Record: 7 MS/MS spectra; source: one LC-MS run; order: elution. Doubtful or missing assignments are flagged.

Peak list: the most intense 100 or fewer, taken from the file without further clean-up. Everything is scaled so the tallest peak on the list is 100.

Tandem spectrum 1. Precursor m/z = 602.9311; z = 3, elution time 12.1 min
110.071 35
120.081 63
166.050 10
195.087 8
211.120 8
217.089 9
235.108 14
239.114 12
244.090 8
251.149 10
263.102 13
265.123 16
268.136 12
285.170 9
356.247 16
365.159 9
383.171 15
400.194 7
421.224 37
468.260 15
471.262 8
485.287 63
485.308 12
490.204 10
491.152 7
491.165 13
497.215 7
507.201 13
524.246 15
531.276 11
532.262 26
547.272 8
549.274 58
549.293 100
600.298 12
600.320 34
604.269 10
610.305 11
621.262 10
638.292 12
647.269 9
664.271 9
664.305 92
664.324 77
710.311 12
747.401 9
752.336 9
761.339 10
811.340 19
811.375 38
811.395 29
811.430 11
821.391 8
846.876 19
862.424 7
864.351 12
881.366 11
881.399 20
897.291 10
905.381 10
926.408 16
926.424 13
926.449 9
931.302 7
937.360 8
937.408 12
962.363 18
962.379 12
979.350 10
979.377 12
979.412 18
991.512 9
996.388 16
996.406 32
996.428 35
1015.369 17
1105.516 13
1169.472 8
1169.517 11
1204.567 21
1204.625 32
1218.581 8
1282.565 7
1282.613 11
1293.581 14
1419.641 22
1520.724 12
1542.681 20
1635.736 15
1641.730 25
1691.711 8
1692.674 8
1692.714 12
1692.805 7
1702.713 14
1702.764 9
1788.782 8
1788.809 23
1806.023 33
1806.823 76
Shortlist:
1. NGDTHLGGEDFDQRVM[Oxidation] (prob. 99%)
PTMs: oxidation on M16
Bond coverage: 14 of 15
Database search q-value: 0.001
Assigned peaks:
  664.305 y5
  485.287 y4-CH4SO
  120.081 immonium F
  549.274 y4
  811.375 y6
  421.224 y3
  110.071 immonium H
  600.320 y5-CH4SO
  996.406 b10
  532.262 y4-NH3
  1641.730 b15
  1419.641 y12
  1542.681 b14
  846.876 y15++
  926.408 y7
  265.123 y2
  1635.736 y14
  263.102 b5++
  507.201 b5-H2O
  864.351 b9-NH3
  638.292 b6
  1520.724 y13
  710.311 y12++
  1692.714 y15
  979.377 b10-NH3
  531.276 y4-H2O
  610.305 a6
  881.366 b9
  621.262 b6-NH3
  166.050 y1
  490.204 b10-NH3++
  752.336 b8
  647.269 y5-NH3
  1218.581 y11-CH4SO
  211.120 y3++
  1169.472 y10
  821.391 b15++
  244.090 internal GGE
  547.272 internal FDQR
  400.194 internal DQR
  1282.565 y11

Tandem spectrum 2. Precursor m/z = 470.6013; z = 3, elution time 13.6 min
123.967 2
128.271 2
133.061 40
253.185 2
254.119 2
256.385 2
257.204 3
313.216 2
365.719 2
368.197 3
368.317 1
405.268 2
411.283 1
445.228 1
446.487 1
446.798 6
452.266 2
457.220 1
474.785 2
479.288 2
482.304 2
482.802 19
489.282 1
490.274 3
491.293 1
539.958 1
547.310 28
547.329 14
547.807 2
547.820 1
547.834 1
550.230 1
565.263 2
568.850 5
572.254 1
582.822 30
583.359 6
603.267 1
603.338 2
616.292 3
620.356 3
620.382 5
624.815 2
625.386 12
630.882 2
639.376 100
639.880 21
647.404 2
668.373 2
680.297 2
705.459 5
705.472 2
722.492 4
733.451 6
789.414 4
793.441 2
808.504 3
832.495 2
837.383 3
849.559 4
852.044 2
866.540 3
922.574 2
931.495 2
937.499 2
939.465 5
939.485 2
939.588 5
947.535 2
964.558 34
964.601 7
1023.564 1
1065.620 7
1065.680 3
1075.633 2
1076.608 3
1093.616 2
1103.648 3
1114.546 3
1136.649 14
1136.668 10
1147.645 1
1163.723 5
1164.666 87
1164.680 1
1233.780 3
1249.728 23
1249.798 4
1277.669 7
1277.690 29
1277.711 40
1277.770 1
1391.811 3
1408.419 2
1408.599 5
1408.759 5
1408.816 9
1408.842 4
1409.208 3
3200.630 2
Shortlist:
1. RPNRLIVDEAIN (prob. 99%)
PTMs: none
Bond coverage: 6 of 11
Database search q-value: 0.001
Assigned peaks:
  639.376 b11++
  1164.666 b10
  133.061 y1
  1277.711 b11
  964.558 b8
  582.822 b10++
  547.310 b9++
  1249.728 a11
  639.880 b11++ isotope
  482.802 b8++
  1136.649 a10
  1065.620 a9
  733.451 b6-NH3
  849.559 b7
  620.356 b5-NH3
  1076.608 b9-NH3
  368.197 b3
  947.535 b8-NH3
  547.807 b9++ isotope
  630.882 b11-NH3++
  1093.616 b9
  832.495 b7-NH3
  1075.633 b9-H2O
  547.820 b9++ isotope
  1147.645 b10-NH3

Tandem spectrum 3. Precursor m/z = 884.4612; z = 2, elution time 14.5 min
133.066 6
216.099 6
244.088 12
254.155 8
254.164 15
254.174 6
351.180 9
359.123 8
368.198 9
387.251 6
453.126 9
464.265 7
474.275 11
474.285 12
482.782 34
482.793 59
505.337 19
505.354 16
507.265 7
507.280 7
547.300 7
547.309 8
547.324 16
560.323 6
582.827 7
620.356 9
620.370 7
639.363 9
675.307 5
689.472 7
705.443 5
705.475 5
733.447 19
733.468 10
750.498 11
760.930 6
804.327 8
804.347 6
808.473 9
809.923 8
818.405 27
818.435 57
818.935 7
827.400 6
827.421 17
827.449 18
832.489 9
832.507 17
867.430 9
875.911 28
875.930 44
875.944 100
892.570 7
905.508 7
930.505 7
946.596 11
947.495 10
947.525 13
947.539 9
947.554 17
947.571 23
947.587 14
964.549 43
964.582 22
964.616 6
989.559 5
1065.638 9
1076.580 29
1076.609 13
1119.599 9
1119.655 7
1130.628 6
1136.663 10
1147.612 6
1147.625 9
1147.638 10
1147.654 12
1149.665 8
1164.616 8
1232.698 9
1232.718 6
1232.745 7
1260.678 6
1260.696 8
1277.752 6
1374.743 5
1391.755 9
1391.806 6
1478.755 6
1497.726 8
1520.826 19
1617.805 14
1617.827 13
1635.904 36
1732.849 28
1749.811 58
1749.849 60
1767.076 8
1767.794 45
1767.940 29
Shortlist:
1. RPNRLIVDEAINEDN (prob. 99%)
PTMs: none
Bond coverage: 10 of 14
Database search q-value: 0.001
Assigned peaks:
  875.944 prec-NH3++
  482.793 b8++
  818.435 b14++
  1635.904 b14
  1767.940 prec
  1076.580 b9-NH3
  964.582 b8
  733.447 b6-NH3
  1520.826 b13
  832.507 b7-NH3
  254.164 b2
  1617.827 b14-H2O
  474.275 b8-NH3++
  946.596 b8-H2O
  750.498 b6
  1136.663 a10
  368.198 b3
  947.539 b8-NH3
  351.180 b3-NH3
  1391.755 b12
  620.356 b5-NH3
  1147.625 b10-NH3
  639.363 b11++
  1164.616 b10
  547.309 b9++
  809.923 b14-NH3++
  359.123 y3-H2O
  1497.726 y13-NH3
  804.327 y7
  1260.696 b11-NH3
  582.827 b10++
  507.280 b4-NH3
  818.935 b14++ isotope
  133.066 y1
  1277.752 b11
  760.930 b13++
  1374.743 b12-NH3
  675.307 y6

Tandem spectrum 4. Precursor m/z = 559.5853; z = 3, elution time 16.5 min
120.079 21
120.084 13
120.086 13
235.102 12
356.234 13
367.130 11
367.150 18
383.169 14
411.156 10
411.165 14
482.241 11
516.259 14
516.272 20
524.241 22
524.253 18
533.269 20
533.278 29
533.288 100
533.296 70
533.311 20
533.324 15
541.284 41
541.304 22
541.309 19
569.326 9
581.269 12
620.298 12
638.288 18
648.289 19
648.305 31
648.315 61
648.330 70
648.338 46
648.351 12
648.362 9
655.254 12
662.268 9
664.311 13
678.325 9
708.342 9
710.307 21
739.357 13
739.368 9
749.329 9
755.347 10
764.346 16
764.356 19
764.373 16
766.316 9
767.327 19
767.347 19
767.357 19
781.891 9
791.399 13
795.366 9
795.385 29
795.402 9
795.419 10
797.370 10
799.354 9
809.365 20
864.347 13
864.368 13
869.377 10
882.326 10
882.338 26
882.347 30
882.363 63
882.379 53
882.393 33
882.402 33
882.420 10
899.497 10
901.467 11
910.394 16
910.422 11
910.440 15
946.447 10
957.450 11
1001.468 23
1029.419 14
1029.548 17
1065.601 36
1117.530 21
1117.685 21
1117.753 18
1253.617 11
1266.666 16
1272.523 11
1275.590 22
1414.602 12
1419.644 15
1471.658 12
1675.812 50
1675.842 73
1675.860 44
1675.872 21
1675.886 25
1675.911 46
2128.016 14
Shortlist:
1. GDTHLGGEDFDQRVM (prob. 99%)
PTMs: none
Bond coverage: 10 of 14
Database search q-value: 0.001
Assigned peaks:
  533.288 y4
  882.363 b9
  648.315 y5
  795.385 y6
  524.241 b5
  120.079 immonium F
  767.327 b8
  638.288 b7
  764.346 b14++
  516.259 y4-NH3
  383.169 a4
  411.165 b4
  1029.419 b10
  864.347 b9-H2O
  581.269 b6
  910.422 y7
  1272.523 b12
  755.347 b14-H2O++
  749.329 b8-H2O

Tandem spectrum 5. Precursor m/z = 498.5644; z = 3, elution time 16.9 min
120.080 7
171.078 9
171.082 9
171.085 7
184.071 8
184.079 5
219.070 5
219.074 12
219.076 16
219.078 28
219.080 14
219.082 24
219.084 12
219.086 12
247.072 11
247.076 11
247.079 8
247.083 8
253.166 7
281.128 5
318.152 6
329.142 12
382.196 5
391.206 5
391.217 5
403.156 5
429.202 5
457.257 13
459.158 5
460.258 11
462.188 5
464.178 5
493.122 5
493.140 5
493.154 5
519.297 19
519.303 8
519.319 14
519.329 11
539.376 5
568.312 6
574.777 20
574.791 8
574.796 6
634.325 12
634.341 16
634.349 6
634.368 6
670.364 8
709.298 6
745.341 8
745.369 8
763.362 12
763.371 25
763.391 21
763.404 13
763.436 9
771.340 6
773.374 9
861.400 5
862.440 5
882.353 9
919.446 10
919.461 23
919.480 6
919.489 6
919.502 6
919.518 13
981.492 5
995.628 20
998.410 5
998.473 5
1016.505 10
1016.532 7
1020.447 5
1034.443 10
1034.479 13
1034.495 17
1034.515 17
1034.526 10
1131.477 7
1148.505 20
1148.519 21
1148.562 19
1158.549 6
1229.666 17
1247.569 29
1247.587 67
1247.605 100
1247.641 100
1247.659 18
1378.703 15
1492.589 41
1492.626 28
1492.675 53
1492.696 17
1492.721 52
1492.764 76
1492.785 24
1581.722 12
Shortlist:
1. DMVNDGVEDLRCK (prob. 99%)
PTMs: none
Bond coverage: 8 of 12
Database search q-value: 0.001
Assigned peaks:
  1247.605 y11
  763.371 y6
  919.461 y8
  1148.519 y10
  574.777 y10++
  1034.495 y9
  634.341 y5
  219.080 a2
  247.076 b2
  1016.505 y9-H2O
  745.369 y6-H2O
  519.303 y4
  1131.477 y10-NH3
  318.152 a3
  862.440 y7
  382.196 y6++

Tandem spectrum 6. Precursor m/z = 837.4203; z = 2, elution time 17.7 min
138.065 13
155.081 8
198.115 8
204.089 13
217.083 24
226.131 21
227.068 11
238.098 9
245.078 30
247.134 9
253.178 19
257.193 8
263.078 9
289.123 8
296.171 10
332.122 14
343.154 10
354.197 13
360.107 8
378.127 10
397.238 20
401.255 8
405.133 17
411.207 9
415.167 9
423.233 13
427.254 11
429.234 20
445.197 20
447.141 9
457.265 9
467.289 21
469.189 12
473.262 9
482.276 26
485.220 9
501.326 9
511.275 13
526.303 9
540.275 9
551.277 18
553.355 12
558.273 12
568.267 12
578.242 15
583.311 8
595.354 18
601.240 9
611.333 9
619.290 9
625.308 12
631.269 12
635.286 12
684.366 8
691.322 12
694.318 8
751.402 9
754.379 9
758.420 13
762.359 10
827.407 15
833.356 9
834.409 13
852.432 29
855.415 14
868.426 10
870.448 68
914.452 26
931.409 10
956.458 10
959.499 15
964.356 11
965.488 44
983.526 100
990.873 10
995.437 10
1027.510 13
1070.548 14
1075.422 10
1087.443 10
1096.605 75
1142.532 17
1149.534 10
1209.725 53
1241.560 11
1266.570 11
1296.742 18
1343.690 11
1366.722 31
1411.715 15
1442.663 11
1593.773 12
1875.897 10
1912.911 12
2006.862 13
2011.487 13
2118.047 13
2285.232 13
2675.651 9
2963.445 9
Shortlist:
1. GPAKGAADTTIILSDED (prob. 99%)
PTMs: none
Bond coverage: 8 of 16
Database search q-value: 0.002
Assigned peaks:
  983.526 b11
  1096.605 b12
  870.448 b10
  1209.725 b13
  965.488 b11-H2O
  245.078 y2-H2O
  852.432 b10-H2O
  482.276 b6
  445.197 internal LSDE
  429.234 internal ILSD
  1296.742 b14
  578.242 y5
  1411.715 b15
  691.322 y6
  378.127 y3
  762.359 b16-NH3++
  263.078 y2
  540.275 b12-NH3++
  751.402 b9-H2O
  447.141 y4-H2O
  360.107 y3-H2O
  155.081 b2

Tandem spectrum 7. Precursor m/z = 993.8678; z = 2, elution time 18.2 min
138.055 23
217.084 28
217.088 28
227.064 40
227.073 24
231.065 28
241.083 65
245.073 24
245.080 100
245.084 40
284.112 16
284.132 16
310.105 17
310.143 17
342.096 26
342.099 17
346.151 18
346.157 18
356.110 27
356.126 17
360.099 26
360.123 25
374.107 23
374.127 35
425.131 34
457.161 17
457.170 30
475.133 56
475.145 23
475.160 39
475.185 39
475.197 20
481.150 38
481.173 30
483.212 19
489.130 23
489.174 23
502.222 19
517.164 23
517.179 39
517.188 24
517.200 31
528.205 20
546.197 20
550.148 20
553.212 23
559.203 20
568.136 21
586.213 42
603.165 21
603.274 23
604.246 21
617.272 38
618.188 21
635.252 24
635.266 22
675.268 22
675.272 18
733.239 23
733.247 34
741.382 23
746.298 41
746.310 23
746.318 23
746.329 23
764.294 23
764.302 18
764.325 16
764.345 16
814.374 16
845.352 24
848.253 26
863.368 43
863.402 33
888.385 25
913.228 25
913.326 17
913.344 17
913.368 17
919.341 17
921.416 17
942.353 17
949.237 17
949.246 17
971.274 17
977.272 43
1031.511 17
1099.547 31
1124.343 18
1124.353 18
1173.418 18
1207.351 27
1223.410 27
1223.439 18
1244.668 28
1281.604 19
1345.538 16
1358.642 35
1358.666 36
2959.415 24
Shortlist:
1. EDFTEAAVDEDDEDEEE (prob. 60%)
Assigned peaks:
  245.080 b2
  863.368 b8
  746.298 b7-H2O
  227.064 b2-H2O
  475.185 b4-H2O
  374.127 b3-H2O
  217.084 a2
  1223.410 y10
  845.352 b8-H2O
  675.268 b6-H2O
  604.246 b5-H2O
  1124.343 y9
  764.302 b7

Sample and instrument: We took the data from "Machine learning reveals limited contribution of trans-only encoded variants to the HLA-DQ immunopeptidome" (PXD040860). Sampled organism(s): Homo sapiens. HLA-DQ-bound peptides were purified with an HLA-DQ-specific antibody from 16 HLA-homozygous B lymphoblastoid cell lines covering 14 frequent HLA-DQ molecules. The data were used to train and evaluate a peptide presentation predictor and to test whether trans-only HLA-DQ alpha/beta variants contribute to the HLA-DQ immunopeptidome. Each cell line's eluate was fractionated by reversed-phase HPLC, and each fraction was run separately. Experimental condition: run type: fraction series; strain: IHW09063; material: HLA-homozygous B lymphoblastoid cells; medium: RPMI with 15% fetal bovine serum and sodium pyruvate; extract: HLA-DQ-bound peptides (SPVL3 antibody affinity eluate); fraction: RP-HPLC fraction 19. The analysis was done without digesting the sample with a protease. Source instrument: TripleTOF 5600.